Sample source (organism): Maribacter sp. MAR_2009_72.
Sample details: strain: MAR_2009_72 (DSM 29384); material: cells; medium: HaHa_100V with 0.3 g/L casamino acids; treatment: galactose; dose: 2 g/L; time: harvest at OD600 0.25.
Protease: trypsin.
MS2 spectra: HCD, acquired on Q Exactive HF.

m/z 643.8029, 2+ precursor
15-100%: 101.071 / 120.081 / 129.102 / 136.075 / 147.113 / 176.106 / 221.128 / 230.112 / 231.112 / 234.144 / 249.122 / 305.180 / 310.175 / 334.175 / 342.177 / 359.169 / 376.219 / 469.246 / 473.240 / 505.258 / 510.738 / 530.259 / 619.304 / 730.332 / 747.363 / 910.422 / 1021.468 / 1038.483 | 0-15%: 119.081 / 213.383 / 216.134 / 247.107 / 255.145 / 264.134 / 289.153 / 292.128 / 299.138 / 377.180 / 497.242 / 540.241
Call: FTQYQNEAASK
Probability: 0.99
PTMs: none
Calculated mass: 1285.5939 Da
Intensity explained: 69%
Bond coverage: 9 of 10
Source protein: Outer membrane protein (SAMN05192545_2729, A0ABY0URP3)
Protein positions: 71-81
Residues the ladder does not order: F1-T2
Annotation: F immonium = 120.081, y8 = 910.422, Q immonium = 101.071, Y immonium = 136.075, a2 = 221.128, y1 = 147.113, y6 = 619.304, y9-H2O²⁺ = 510.738, y7 = 747.363, b2-H2O = 231.112, y9 = 1038.483, y1-H2O = 129.102, y2 = 234.144, y4 = 376.219, b3-H2O = 359.169, b2 = 249.122, y9-NH3 = 1021.468, int TQ = 230.112, y7-NH3 = 730.332, y3 = 305.180, y5 = 505.258, b3 = 377.180, int QY = 292.128, int QY-CO = 264.134, y2-H2O = 216.134, b4 = 540.241